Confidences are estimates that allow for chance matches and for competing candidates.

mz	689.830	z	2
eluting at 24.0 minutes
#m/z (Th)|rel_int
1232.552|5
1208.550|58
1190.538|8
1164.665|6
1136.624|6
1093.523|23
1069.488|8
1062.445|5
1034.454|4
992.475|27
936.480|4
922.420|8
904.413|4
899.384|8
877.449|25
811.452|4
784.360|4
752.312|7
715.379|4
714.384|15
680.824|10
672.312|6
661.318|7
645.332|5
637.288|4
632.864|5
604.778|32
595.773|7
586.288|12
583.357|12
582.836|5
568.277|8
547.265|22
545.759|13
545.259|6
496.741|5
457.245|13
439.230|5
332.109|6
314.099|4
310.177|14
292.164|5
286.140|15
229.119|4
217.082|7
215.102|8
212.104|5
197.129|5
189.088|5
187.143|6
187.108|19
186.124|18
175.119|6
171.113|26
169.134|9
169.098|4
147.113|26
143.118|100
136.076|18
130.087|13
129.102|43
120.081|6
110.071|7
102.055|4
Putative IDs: {"GIDTDYKEFYK": 0.99}
Modifications: none; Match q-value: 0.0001; From protein: non-specific serine/threonine protein kinase (MMP0604, Q6LZM0); Location: 245-255; Species: Methanococcus maripaludis; Precursor neutral mass: 1377.645 Da
Peak identities: 147.113 [y1], 310.177 [y2], 457.245 [y3], 586.288 [y4], 714.384 [y5], 877.449 [y6], 439.230 [y6++], 992.475 [y7], 496.741 [y7++], 1093.523 [y8], 547.265 [y8++], 1208.550 [y9], 604.778 [y9++], 661.318 [y10++], 171.113 [b2], 286.140 [b3], 922.420 [b8], 1069.488 [b9], 1232.552 [b10], 129.102 [y1-H2O], 130.087 [y1-NH3], 292.164 [y2-H2O], 568.277 [y4-H2O], 1190.538 [y9-H2O], 595.773 [y9-H2O++], 904.413 [b8-H2O], 143.118 [a2], 680.824 [prec-H2O++], 189.088 [int DT-CO], 217.082 [int DT], 229.119 [int ID], 314.099 [int DTD-H2O], 332.109 [int DTD], 102.055 [imm E], 120.081 [imm F], 136.076 [imm Y]

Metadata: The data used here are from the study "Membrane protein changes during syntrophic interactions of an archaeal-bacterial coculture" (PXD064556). Organisms in this study: Nitratidesulfovibrio vulgaris str. Hildenborough and Methanococcus maripaludis S2. Conditions of this sample: treatment: monoculture; material: whole cells; medium: CCMA medium, anaerobic, 37 °C; time: stationary phase. Protease used: trypsin. The spectra come from Orbitrap Exploris 480, and fragmentation was by HCD.